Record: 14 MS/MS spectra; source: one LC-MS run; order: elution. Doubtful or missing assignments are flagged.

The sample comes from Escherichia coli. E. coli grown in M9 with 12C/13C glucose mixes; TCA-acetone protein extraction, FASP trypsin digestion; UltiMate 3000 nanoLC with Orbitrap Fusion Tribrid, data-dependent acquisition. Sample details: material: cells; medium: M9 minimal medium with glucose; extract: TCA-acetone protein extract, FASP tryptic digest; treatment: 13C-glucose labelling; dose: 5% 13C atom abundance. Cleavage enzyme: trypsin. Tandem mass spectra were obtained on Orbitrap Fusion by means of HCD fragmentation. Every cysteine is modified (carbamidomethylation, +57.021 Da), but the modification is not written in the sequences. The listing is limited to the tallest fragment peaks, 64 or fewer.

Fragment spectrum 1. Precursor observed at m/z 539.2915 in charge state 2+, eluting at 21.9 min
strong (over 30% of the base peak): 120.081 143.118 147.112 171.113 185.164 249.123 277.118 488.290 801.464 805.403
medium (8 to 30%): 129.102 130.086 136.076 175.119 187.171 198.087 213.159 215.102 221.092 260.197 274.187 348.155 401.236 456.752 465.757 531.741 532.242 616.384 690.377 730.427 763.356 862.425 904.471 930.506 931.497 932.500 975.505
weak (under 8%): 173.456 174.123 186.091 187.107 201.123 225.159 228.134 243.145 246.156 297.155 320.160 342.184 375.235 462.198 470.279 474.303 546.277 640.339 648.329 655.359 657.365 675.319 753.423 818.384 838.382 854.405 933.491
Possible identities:
1. FEANKPMLK, 0.99
Mods: none
Labelled peaks:
249.123,a2
120.081,imm. F
277.118,b2
801.464,y7
147.112,y1
488.290,y4
129.102,y1-H2O
130.086,y1-NH3
401.236,y7^2
260.197,y2
730.427,y6
930.506,y8
465.757,y8^2
348.155,b3
456.752,y8-H2O^2
616.384,y5
320.160,a3
342.184,internal PML
818.384,b7
470.279,y4-H2O
243.145,internal NK
462.198,b4

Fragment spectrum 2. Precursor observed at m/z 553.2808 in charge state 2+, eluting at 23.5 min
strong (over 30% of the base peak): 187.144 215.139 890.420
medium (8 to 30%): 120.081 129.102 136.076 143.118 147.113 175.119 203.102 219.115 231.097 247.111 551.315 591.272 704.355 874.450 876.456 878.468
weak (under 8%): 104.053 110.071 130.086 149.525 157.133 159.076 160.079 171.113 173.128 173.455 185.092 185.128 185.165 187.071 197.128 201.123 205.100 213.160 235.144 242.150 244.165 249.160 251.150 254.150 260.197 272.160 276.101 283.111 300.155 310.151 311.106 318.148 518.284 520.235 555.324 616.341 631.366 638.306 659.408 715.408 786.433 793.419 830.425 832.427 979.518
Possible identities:
1. TENELEEIK with an M+1 precursor, 0.70
Labelled peaks:
203.102,a2
231.097,b2
874.450,y7
129.102,y1-H2O
147.113,y1
130.086,y1-NH3
260.197,y2
631.366,y5
518.284,y4

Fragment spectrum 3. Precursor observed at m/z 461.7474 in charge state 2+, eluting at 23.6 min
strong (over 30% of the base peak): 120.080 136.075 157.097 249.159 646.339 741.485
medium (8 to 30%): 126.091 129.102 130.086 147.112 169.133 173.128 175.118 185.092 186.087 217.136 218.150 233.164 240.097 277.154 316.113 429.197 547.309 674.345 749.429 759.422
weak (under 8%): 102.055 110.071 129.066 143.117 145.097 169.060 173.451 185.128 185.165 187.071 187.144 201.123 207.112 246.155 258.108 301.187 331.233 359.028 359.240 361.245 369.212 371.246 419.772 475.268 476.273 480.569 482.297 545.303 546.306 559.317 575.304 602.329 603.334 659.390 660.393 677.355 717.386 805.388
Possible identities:
1. YLADEIAK, 0.99
Mods: none
Labelled peaks:
136.075,imm. Y
249.159,a2
646.339,y6
147.112,y1
129.102,y1-H2O
316.113,internal ADE
218.150,y2
759.422,y7
277.154,b2
429.197,internal LADE
130.086,y1-NH3
201.123,y2-NH3
575.304,y5
102.055,imm. E
331.233,y3

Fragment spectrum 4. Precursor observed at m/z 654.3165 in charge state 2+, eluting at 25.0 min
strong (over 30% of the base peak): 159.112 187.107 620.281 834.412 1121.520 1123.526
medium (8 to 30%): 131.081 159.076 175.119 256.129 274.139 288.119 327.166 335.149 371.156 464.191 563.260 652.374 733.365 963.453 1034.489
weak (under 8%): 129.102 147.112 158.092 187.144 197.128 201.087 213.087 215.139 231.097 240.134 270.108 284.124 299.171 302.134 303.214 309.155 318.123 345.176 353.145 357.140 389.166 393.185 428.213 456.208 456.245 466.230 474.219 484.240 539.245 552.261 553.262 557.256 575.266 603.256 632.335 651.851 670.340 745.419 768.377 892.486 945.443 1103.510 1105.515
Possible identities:
1. SVSAETIGVECR, 0.99
Mods: only the fixed ones
Labelled peaks:
159.112,a2
620.281,y5
187.107,b2
1121.520,y10
834.412,y7
733.365,y6
963.453,y8
335.149,y2
256.129,b3-H2O
159.076,internal SA
464.191,y3
327.166,b4-H2O
288.119,internal SAE
1034.489,y9
274.139,b3
131.081,internal SA-CO
563.260,y4
175.119,y1
389.166,internal SAET
557.256,b6-H2O
231.097,internal ET
945.443,y8-H2O
213.087,internal ET-H2O
302.134,internal AET
197.128,internal TI-H2O
456.208,b5-H2O
201.087,internal AE
1103.510,y10-H2O
318.123,y2-NH3
345.176,b4
284.124,internal AET-H2O
603.256,y5-NH3
474.219,b5
187.144,internal TI-CO
215.139,internal TI
270.108,internal SAE-H2O
552.261,y10-H2O^2
158.092,y1-NH3
575.266,b6
670.340,b7-H2O

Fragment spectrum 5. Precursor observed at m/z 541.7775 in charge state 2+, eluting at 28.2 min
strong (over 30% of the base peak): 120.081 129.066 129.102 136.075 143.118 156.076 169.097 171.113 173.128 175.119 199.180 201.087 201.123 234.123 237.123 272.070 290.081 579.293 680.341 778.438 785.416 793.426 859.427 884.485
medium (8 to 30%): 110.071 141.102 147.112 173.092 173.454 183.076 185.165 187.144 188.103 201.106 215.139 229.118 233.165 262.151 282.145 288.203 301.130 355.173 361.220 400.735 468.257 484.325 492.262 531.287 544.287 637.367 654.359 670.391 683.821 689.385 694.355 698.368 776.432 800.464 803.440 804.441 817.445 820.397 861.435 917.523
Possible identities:
1. EAVESVLAQH, 0.80
Labelled peaks:
156.076,y1
201.087,b2
173.092,a2
110.071,imm. H
654.359,y6
355.173,y3
183.076,b2-H2O
468.257,y4
282.145,b3-H2O

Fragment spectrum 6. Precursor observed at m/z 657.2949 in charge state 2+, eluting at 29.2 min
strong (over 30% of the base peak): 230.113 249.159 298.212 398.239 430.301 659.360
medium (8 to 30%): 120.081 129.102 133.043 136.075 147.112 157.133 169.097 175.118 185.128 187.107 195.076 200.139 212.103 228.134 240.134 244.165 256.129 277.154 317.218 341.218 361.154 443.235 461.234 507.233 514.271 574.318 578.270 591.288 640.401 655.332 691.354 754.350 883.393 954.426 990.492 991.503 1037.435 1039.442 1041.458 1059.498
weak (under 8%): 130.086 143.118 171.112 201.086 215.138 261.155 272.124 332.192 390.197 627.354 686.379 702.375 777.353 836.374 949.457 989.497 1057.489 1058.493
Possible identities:
1. GDVSAEYGSWNK with an M+1 precursor, 0.90
Mods: none
Labelled peaks:
136.075,imm. Y
1041.458,y9
129.102,y1-H2O
147.112,y1
591.288,y5
754.350,y6
883.393,y7
954.426,y8
261.155,y2
272.124,b3
130.086,y1-NH3

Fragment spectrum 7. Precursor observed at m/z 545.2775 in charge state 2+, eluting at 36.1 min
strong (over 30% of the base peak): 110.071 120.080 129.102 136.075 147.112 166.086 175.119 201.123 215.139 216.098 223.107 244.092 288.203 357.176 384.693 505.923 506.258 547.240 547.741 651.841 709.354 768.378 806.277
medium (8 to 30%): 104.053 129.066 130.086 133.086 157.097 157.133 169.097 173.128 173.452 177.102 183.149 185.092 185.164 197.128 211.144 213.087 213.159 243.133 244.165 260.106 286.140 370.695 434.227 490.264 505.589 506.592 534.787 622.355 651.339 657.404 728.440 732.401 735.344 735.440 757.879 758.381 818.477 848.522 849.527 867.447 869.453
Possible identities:
1. DHRPYVVGF, 0.25
Labelled peaks:
120.080,imm. F
223.107,y2
166.086,y1
136.075,imm. Y
768.378,b6
384.693,b6^2
110.071,imm. H
867.447,b7
434.227,b7^2

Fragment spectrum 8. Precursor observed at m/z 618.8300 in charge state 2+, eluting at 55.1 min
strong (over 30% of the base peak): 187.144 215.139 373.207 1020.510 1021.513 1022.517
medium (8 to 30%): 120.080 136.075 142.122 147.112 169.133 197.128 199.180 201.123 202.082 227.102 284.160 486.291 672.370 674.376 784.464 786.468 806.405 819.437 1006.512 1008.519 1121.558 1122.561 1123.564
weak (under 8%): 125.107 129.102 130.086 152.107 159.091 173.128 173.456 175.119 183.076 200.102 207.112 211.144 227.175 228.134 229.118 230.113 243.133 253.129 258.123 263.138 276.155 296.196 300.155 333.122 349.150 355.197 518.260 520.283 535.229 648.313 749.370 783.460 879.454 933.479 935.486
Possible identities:
1. LTSNFWLPEK with an M+2 precursor, 0.99
Mods: none
Labelled peaks:
373.207,y3
187.144,a2
215.139,b2
1022.517,y8 iso2
1021.513,y8 iso1
1020.510,y8
486.291,y4
672.370,y5
147.112,y1
1123.564,y9 iso2
197.128,b2-H2O
1122.561,y9 iso1
1121.558,y9
227.102,internal PE
819.437,y6
284.160,b3-H2O
202.082,internal SN
120.080,imm. F
933.479,y7
129.102,y1-H2O
349.150,internal SNF
159.091,imm. W
535.229,internal SNFW
276.155,y2
130.086,y1-NH3
211.144,internal LP
355.197,y3-H2O

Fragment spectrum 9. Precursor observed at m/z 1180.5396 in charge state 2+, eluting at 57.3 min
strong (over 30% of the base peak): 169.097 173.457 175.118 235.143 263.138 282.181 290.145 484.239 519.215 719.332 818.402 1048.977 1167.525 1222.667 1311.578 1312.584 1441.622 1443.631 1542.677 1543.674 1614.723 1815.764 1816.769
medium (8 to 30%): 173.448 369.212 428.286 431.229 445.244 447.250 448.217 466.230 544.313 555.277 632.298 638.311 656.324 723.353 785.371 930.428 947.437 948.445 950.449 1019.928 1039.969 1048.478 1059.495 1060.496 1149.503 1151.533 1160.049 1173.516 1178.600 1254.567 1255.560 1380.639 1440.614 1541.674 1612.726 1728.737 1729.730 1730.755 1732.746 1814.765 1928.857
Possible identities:
1. YVPALSDATEGSGYEVSINDDR with an M+2 precursor, 0.99
Mods: none
Labelled peaks:
719.332,y6
1312.584,y12 iso1
235.143,a2
282.181,internal PAL
290.145,y2
1311.578,y12
175.118,y1
1048.977,y20^2 iso1
519.215,y4
484.239,internal PALSD
1816.769,y17 iso2
1543.674,y14 iso2
1441.622,y13 iso1
1542.677,y14 iso1
1167.525,y10
818.402,y7
1815.764,y17 iso1
263.138,b2
1039.969,y20-NH3^2
369.212,internal PALS
1541.674,y14
948.445,y8 iso1
555.277,internal PALSDA
1440.614,y13
947.437,y8
1255.560,y11 iso1
1048.478,y20^2
1814.765,y17
431.229,b4
632.298,y5
1149.503,y10-H2O
544.313,b5
1254.567,y11

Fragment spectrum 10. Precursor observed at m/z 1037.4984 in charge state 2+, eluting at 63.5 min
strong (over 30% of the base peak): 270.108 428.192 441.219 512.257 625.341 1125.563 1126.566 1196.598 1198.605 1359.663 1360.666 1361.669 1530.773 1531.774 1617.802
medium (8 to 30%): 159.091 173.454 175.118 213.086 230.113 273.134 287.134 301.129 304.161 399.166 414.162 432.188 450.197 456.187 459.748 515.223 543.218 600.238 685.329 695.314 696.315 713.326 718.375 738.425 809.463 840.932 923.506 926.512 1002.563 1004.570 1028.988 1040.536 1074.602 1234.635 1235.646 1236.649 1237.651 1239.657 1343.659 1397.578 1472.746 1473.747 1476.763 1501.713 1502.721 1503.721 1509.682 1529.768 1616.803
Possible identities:
1. GPDWSGIYASDNAILAHER with an M+2 precursor, 0.99
Mods: none
Labelled peaks:
1361.669,y12 iso2
1360.666,y12 iso1
1359.663,y12
270.108,b3
1196.598,y11
1126.566,y10 iso1
512.257,y4
1531.774,y14 iso2
1125.563,y10
441.219,y3
428.192,a4
1530.773,y14 iso1
1617.802,y15 iso1
625.341,y5
175.118,y1
1616.803,y15
159.091,imm. W
1529.768,y14
685.329,a7
923.506,y8
213.086,internal PD
456.187,b4
304.161,y2
696.315,b7-H2O iso1
543.218,b5
1473.747,y13 iso1
515.223,a5
695.314,b7-H2O
713.326,b7
399.166,internal PDW
600.238,b6
738.425,y6
287.134,y2-NH3
1472.746,y13
809.463,y7

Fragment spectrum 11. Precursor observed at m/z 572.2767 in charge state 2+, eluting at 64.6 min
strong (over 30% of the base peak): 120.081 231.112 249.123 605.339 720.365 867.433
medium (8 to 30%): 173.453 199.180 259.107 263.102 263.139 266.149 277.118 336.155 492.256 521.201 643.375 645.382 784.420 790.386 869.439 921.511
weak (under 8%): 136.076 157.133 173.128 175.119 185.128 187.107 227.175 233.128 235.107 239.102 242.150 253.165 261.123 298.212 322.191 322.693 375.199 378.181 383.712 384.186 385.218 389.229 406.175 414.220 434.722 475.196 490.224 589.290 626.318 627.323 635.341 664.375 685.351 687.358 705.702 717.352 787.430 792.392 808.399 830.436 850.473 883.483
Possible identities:
1. EFFDLRPYG, 0.99
Mods: none
Labelled peaks:
120.081,imm. F
249.123,a2
605.339,y5
720.365,y6
867.433,y7
492.256,y4
336.155,y3
263.102,internal FD
790.386,b6-H2O
277.118,b2
259.107,b2-H2O
521.201,b4-H2O
406.175,b3-H2O
233.128,internal PY-CO
261.123,internal PY
136.076,imm. Y
239.102,y2
235.107,internal FD-CO
808.399,b6
385.218,internal DLR

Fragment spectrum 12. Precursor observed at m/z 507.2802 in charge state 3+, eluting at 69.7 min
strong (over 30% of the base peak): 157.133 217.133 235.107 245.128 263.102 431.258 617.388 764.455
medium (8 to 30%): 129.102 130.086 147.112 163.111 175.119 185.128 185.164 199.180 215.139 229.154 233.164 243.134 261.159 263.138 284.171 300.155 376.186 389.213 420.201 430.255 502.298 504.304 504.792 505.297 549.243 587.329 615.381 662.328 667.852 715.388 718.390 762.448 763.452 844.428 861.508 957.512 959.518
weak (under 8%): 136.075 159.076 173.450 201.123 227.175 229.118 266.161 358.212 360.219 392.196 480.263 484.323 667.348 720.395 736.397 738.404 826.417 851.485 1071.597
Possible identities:
1. ALDFLLEQGFVHK with an M+3 precursor, 0.90
Mods: none
Labelled peaks:
157.133,a2
376.186,internal LDF
185.128,b2
844.428,y7
284.171,y2
957.512,y8
147.112,y1
130.086,y1-NH3
587.329,y5
300.155,b3
715.388,y6
129.102,y1-H2O
826.417,y7-H2O
266.161,y2-H2O

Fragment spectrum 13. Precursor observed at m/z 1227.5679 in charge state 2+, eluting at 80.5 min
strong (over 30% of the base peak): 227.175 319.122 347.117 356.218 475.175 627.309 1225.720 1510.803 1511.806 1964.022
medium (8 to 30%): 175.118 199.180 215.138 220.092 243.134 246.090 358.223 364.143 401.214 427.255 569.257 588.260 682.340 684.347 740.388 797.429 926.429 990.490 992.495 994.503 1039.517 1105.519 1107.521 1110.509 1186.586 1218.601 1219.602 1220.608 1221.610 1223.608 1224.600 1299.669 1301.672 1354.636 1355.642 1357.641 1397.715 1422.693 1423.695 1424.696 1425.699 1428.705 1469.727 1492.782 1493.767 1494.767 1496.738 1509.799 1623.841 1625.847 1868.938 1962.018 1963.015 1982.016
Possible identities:
1. YYQADACLLMLSVLDDDQYR with an M+2 precursor, 0.60
Labelled peaks:
175.118,y1
1110.509,y9
1223.608,y10
1355.642,y11 iso1
1354.636,y11

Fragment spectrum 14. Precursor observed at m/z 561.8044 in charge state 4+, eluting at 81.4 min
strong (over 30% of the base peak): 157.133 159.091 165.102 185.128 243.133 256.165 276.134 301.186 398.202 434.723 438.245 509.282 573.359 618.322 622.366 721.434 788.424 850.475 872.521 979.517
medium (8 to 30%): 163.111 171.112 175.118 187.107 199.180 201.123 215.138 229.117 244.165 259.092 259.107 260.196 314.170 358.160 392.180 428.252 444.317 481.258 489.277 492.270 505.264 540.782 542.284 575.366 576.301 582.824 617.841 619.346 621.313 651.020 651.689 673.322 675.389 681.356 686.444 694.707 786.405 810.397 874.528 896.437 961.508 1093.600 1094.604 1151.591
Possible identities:
1. FQQAHNGILAAIEEVIAHGPK with an M+1 precursor, 0.99
Mods: none
Labelled peaks:
622.366,y6
850.475,y8
509.282,y5
979.517,y9
276.134,b2
301.186,y3
721.434,y7
438.245,y4
256.165,internal LAA
896.437,b8
259.107,b2-NH3
576.301,b11^2
540.782,b10^2
314.170,internal AIE
1151.591,b11
505.264,b9^2
961.508,y9-H2O
617.841,y12^2
481.258,y9-H2O^2
392.180,b7^2
358.160,internal EEV
244.165,y2